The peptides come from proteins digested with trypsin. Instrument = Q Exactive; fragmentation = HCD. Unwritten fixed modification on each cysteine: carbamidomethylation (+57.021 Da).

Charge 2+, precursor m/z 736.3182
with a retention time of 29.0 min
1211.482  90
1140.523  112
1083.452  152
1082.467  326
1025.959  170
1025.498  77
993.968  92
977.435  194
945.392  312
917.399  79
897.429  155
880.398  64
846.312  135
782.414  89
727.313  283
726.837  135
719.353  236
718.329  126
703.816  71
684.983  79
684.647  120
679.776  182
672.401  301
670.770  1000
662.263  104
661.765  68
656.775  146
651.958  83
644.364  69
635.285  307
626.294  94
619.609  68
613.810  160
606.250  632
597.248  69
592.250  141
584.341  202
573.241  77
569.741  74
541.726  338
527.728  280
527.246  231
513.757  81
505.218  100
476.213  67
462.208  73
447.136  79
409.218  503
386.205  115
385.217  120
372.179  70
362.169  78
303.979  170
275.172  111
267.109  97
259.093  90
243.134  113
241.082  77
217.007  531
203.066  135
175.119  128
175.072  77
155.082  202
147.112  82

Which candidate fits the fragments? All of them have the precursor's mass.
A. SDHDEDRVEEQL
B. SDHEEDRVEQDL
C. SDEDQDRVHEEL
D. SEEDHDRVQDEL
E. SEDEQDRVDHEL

SDEDQDRVHEEL, labeled C. b and y ions that find a matching peak: 4 for A, 3 for B, 14 for C, 3 for D and 4 for E.

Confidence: near certain, 99%
Identified fragments:
ion	m/z
a2	175.072
b2	203.066
internal-EE-H2O	241.082
y2-H2O	243.134
internal-EE	259.093
internal-HE	267.109
y3-H2O	372.179
b4	447.136
y4	527.246
b9²⁺	541.726
b10-H2O²⁺	597.248
b10²⁺	606.250
y10-H2O²⁺	626.294
y10²⁺	635.285
b11-H2O²⁺	661.765
b11-NH3²⁺	662.263
b11²⁺	670.770
precursor-H2O²⁺	727.313
y6	782.414
b7	846.312
y7	897.429
a8	917.399
b8	945.392
y8	1025.498
y9	1140.523
b10	1211.482